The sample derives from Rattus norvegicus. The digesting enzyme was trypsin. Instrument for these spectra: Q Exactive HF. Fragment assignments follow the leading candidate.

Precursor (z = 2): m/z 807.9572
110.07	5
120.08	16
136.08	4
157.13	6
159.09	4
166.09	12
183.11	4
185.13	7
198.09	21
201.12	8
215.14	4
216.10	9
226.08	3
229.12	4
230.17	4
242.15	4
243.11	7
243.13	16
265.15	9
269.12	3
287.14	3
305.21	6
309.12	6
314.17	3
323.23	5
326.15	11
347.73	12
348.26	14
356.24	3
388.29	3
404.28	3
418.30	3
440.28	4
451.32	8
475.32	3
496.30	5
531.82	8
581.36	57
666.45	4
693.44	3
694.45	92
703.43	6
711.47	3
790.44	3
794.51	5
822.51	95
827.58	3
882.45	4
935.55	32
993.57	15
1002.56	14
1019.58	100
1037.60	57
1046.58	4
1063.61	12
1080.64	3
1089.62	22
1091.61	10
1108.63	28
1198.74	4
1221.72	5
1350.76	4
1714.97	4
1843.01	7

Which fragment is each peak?
166.09 y1 | 265.15 y2 | 581.36 b2 | 694.45 b3 | 822.51 b4 | 1037.60 b6 | 1108.63 b7 | 1221.72 b8 | 1350.76 b9 | 1019.58 b6-H2O | 1091.61 b7-NH3 | 440.28 a1 | 666.45 a3 | 794.51 a4 | 1080.64 a7 | 157.13 int(AL-CO) | 185.13 int(AL) | 198.09 int(NT-H2O) | 201.12 int(EV-CO) | 215.14 int(LE-CO) | 216.10 int(NT) | 229.12 int(EV) | 242.15 int(LQ) | 243.11 int(QN) | 243.13 int(LE) | 269.12 int(NTA-H2O) | 287.14 int(NTA) | 314.17 int(ALE) | 120.08 imm(F) | 136.08 imm(Y) | 305.21 intact tag

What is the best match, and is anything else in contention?
* (+304.21)-YLLQNTALEVF	99%

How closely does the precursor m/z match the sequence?
theoretical_mz=807.9568; error=+0.6 ppm.

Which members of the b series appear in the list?
b2, b3, b4, b6, b7, b8 and b9.